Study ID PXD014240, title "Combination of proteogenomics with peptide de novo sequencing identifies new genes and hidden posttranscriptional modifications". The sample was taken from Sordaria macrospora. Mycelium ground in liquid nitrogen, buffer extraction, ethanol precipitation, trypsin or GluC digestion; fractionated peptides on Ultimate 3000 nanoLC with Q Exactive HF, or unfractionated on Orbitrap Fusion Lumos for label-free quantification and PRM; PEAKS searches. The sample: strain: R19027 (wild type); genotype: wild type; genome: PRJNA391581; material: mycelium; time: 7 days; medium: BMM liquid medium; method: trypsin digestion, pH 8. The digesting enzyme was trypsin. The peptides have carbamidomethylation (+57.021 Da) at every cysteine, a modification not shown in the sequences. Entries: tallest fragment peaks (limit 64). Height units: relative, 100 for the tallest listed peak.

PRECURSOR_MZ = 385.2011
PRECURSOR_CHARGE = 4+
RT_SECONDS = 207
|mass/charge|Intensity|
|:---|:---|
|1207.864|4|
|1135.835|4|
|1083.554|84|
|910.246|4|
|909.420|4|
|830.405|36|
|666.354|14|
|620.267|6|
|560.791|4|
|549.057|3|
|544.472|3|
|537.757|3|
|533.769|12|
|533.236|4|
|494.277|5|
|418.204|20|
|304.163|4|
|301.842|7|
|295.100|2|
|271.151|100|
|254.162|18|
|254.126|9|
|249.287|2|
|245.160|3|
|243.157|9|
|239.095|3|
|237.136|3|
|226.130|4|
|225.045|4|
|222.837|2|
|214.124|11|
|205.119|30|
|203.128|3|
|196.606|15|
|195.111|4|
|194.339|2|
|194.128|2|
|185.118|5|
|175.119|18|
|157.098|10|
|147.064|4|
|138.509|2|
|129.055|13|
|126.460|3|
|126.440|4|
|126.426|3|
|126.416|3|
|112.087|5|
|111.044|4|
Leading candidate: RNPSPRPLSDNER
Chance of being right: 99%
Modifications: none | Monoisotopic mass: 1536.7757 Da | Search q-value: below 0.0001 | Protein match: Cyclin-dependent kinases regulatory subunit (SMACR_04976, A0A8S8ZFT5) | Position in protein: 13-25 | Organism: Sordaria macrospora | Neutral mass: 1536.775 Da | Order taken from the database: R1-N2, P3-S4, P5-R6, P7-L8
Annotated peaks: 271.15 b2, 1083.55 y9, 830.41 y7, 418.20 y3, 175.12 y1, 254.16 internal PR, 666.35 internal PRPLSD, 533.77 y9-17^2, 254.13 b2-17, 243.16 a2, 620.27 y5, 112.09 R-17 immonium, 494.28 b9-18^2, 560.79 b10^2, 533.24 y4, 304.16 y2